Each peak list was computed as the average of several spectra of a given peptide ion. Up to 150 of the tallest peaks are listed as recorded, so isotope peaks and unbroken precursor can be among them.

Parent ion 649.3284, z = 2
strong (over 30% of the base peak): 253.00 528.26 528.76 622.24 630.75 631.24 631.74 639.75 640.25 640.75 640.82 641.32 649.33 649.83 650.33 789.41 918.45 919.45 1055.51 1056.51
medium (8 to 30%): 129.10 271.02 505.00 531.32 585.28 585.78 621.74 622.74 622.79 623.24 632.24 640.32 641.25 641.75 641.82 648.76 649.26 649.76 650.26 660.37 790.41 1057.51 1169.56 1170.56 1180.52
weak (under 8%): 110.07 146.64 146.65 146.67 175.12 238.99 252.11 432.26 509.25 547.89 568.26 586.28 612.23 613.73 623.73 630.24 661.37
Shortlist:
#1 KNHEEEVGSLR | 0.99
Modified residues: none | Chemical formula: C53H88N18O20 | Monoisotopic mass: 1296.6422 Da | Source protein: Keratin, type I cuticular Ha2 (KRT32, Q14532)
What each peak is:
649.33	precursor(2+)
649.83	precursor(2+) 13C
918.45	y8
640.82	precursor-17(2+)
1055.51	y9
789.41	y7
650.33	precursor(2+) 13C2
528.26	y9(2+)
641.32	precursor-17(2+) 13C
1056.51	y9 13C
919.45	y8 13C
528.76	y9(2+) 13C
790.41	y7 13C
585.28	y10(2+)
641.82	precursor-17(2+) 13C2
660.37	y6
1169.56	y10
585.78	y10(2+) 13C
1170.56	y10 13C
531.32	y5
1057.51	y9 13C2
640.32	precursor-18(2+)
661.37	y6 13C
432.26	y4
175.12	y1
586.28	y10(2+) 13C2
110.07	immonium H
252.11	int NH
509.25	b4

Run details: The origin of the sample is Homo sapiens. Fragmented using HCD.